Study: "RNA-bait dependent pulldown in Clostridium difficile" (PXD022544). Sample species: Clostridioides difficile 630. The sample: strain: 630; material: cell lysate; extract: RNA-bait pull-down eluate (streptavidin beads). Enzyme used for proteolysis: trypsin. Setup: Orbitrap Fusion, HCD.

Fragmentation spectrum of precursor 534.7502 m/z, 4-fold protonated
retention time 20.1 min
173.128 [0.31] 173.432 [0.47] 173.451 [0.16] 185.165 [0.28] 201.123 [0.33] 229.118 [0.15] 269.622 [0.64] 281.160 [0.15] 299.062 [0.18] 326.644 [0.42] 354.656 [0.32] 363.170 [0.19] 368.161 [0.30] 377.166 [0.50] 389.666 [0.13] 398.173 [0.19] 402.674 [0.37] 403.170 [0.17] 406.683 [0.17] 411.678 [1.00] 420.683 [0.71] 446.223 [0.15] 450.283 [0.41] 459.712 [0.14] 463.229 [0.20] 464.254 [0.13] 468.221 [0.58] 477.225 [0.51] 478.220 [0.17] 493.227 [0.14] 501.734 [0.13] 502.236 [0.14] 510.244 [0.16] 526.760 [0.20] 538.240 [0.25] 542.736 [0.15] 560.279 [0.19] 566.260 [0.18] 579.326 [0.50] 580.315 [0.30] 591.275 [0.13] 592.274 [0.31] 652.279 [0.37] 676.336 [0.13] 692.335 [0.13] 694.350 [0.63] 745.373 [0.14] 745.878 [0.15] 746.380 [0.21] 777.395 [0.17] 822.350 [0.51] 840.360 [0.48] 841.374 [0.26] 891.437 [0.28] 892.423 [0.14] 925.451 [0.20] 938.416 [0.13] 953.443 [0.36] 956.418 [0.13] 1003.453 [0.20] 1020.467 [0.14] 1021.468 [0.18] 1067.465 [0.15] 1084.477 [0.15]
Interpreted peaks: 411.678 b7-H2O++, 420.683 b7++, 269.622 b4++, 694.350 y5, 468.221 b8-H2O++, 822.350 b7-H2O, 477.225 b8++, 579.326 y4, 377.166 b6++, 840.360 b7, 326.644 b5++, 450.283 y3, 652.279 b5, 953.443 b8, 201.123 SI internal, 173.128 SI-CO internal, 592.274 y9++, 368.161 b6-H2O++, 891.437 y7-CH4SO, 538.240 b4, 526.760 b9++, 925.451 a8, 560.279 y9-CH4SO++, 478.220 y7++, 510.244 a4, 542.736 y8++, 281.160 y4-H2O++, 1084.477 y8, 446.223 y7-CH4SO++, 229.118 VE internal, 692.335 y11++, 591.275 b10++, 676.336 y5-H2O, 938.416 y7-NH3
Match: HREDNTSIVENM[+15.9949]DEFRK
Confidence: confident
Next best: nothing close
Modified residues: oxidation on M12
Theoretical neutral mass: 2134.9702 Da
Matched intensity: 66%
Backbone bonds with an ion: 10 of 16
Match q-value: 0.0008
Stretches of unproven order: H1-D4, N11-M12, F15-K17